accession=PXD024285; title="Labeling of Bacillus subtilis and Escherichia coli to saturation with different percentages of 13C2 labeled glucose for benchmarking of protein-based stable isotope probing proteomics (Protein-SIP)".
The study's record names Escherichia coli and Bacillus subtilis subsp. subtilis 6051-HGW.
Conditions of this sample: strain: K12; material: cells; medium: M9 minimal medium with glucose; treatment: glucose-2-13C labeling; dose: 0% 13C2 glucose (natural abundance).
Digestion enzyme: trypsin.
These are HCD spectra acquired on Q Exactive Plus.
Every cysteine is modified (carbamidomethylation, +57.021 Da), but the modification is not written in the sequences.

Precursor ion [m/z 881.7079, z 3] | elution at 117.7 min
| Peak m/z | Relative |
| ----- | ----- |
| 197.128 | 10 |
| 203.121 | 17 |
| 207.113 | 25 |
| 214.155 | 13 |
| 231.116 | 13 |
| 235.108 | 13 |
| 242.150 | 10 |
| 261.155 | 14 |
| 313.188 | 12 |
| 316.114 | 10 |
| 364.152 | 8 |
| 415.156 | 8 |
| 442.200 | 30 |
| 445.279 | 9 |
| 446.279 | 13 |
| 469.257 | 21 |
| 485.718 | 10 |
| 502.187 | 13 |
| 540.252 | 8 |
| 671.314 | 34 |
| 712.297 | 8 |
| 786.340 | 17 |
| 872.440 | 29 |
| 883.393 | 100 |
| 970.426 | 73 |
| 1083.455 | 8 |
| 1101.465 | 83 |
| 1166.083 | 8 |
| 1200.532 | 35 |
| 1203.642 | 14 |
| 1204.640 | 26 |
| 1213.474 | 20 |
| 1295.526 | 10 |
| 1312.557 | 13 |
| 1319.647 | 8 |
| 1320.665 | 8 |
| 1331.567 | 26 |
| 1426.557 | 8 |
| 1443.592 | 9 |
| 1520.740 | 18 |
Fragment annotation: y3 +FFR 469.26 | y5 +SD 671.31 | y6 +D 786.34 | y7 +P 883.39 | y7(2+) 442.20 | y8 +S 970.43 | y8(2+) 485.72 | y9 +M 1101.47 | y10 +V 1200.53 | y11 +M 1331.57 | y19(2+) 1083.46 | b2 +AY 235.11 | b3 +E 364.15 | b6 +NSF 712.30 | b11 1213.47 | b12 +V 1312.56 | b13 +M 1443.59 | b12-NH3 1295.53 | b13-NH3 1426.56 | a2 207.11 | internal-VM-CO 203.12 | internal-VM 231.12 | internal-GNQD 415.16
Sequence: AYENSFSGNQDVMVMSPDSDFFR
ID confidence: 99%
Formula: C114H163N29O40S2; Theoretical neutral mass: 2642.1054 Da; Error: -1.3 ppm; Protein: Modulator of FtsH protease HflC (hflC, P0ABC5); Position in protein: 302-324; Precursor neutral mass: 2642.102 Da